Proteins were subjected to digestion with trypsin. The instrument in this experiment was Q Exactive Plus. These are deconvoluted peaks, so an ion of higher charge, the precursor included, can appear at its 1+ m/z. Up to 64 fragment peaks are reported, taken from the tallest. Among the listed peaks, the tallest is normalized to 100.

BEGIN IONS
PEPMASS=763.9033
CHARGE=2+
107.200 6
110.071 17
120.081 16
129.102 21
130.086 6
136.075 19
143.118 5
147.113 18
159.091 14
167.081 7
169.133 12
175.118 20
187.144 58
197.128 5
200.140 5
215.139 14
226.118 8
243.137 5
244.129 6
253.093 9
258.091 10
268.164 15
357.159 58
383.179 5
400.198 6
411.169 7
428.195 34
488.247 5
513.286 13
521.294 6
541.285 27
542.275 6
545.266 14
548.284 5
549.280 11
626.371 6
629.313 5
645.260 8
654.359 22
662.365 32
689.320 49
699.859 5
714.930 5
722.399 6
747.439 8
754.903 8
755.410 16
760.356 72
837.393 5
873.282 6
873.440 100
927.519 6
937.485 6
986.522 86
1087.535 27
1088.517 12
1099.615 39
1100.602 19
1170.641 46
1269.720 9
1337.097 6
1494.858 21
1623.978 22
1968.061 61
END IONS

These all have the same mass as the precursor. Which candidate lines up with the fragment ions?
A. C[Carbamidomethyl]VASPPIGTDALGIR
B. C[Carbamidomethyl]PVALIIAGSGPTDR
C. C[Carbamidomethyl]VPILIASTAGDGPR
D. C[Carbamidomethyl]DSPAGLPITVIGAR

B fits best. b and y ion matches: 1 for A, 15 for B, 4 for C and 2 for D.

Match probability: 90%
Could also be: C[Carbamidomethyl]PVALLIAGSGPTDR (prob. 10%)
Marked peaks for the leading candidate: 169.133 [internal PV-CO], 175.118 [y1], 197.128 [internal PV], 258.091 [b2], 268.164 [internal PVA], 357.159 [b3], 400.198 [a4], 428.195 [b4], 488.247 [y4], 513.286 [a5], 541.285 [b5], 545.266 [y5], 626.371 [a6], 654.359 [b6], 689.320 [y7], 754.903 [p-H2O^2], 760.356 [y8], 873.440 [y9], 986.522 [y10], 1099.615 [y11], 1170.641 [y12], 1269.720 [y13]